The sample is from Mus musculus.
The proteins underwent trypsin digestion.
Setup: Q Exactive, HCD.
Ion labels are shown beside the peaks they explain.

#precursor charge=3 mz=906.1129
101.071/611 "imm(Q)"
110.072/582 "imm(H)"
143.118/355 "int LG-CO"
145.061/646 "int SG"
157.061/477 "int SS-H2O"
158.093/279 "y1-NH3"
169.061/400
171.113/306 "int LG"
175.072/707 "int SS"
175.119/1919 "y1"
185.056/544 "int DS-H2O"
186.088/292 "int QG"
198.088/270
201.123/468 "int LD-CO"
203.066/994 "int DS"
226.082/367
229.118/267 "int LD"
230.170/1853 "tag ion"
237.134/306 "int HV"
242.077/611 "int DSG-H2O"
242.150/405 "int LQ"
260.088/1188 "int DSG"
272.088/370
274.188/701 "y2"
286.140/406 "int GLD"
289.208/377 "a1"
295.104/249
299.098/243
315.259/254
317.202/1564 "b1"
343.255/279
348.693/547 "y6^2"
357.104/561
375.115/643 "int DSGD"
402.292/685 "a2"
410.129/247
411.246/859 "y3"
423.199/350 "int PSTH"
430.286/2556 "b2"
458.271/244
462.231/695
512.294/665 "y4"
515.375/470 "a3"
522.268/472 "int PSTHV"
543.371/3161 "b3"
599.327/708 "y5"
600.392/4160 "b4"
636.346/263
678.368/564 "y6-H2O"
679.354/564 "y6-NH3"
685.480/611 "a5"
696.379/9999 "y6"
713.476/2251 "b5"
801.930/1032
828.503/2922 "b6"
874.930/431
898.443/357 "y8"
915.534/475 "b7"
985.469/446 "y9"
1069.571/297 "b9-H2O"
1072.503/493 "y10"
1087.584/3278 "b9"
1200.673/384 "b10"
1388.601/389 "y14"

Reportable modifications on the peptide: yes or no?
Yes. Modification(s): a TMT 6/10/11-plex tag on the N-terminus.

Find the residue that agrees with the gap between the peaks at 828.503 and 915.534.
The spacing of 87.031 matches serine (S), whose residue mass is 87.032.

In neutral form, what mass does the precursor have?
Neutral mass: 2715.317 Da; formula: (m/z − 1.00728) × 3.

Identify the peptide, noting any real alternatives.
#1 [TMT6plex]-SLLGLDSGDLQGGSDSSSDPSTHVR 0.99

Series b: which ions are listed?
b1, b2, b3, b4, b5, b6, b7, b9 and b10.